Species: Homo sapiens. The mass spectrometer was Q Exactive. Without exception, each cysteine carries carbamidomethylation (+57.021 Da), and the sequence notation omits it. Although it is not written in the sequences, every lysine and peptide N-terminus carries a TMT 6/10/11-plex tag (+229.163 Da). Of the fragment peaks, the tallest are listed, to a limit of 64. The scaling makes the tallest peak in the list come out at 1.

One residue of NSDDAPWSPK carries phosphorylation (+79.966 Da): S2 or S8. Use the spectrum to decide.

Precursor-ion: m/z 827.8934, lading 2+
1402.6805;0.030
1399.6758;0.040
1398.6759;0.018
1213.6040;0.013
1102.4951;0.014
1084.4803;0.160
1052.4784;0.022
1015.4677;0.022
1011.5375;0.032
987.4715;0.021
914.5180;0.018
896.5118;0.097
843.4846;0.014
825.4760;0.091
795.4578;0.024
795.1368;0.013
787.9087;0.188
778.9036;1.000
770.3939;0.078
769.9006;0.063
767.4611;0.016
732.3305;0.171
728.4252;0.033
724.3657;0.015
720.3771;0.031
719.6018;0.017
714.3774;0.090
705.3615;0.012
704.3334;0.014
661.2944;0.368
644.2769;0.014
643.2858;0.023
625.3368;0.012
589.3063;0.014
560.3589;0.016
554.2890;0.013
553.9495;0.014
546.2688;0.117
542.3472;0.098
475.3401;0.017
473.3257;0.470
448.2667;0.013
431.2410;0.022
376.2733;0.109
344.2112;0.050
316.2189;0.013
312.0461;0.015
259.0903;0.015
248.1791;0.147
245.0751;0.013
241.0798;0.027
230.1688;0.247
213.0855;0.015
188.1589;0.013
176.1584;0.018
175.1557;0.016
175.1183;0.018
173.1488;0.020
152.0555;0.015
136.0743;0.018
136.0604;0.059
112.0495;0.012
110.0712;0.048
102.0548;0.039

So it is S8: NSDDAPWS[+79.9663]PK. When tested against b3 at 546.2688, b4 at 661.2944 and b5 at 732.3305, the placement at S8 holds and the placement at S2 does not.

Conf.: 99%
Fragment matches:
tag ion 230.1688
a1 316.2189
b1 344.2112
y1 376.2733
b2 431.2410
y2 473.3257
y3-H3PO4 542.3472
b3 546.2688
b4-H2O 643.2858
b4 661.2944
a5 704.3334
y4-H3PO4 728.4252
b5 732.3305
parent-H3PO4^2+ 778.9036
y5-H3PO4 825.4760
y6-H3PO4 896.5118
a7 987.4715
y7-H3PO4 1011.5375
b7 1015.4677
b8-H3PO4 1084.4803
y9-H3PO4 1213.6040